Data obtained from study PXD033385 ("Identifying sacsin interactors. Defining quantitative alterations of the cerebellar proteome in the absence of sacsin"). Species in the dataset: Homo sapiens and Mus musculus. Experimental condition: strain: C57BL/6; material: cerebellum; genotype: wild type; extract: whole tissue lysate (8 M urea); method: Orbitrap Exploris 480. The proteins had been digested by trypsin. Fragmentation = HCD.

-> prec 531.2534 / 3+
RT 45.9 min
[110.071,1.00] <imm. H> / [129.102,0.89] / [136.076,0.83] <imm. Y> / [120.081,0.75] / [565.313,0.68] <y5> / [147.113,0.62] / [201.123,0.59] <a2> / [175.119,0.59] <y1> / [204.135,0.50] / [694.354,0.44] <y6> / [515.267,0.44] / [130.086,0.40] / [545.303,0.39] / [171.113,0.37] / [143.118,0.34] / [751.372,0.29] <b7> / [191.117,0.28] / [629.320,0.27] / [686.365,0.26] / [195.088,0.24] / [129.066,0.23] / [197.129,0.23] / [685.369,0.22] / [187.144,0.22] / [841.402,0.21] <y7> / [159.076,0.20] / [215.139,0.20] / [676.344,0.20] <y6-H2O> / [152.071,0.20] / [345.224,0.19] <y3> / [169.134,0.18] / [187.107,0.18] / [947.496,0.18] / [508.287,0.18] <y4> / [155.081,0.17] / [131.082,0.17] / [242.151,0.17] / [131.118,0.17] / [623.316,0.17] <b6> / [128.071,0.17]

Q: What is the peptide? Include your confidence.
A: DLGHTVQM[Oxidation]EGYLGR 99%

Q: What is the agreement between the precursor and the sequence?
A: Against the calculated m/z of 531.2560, the error is -4.8 ppm.

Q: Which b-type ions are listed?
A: b6 and b7.

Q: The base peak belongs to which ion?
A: For m/z 110.071, the assignment is imm. H: the immonium ion of histidine.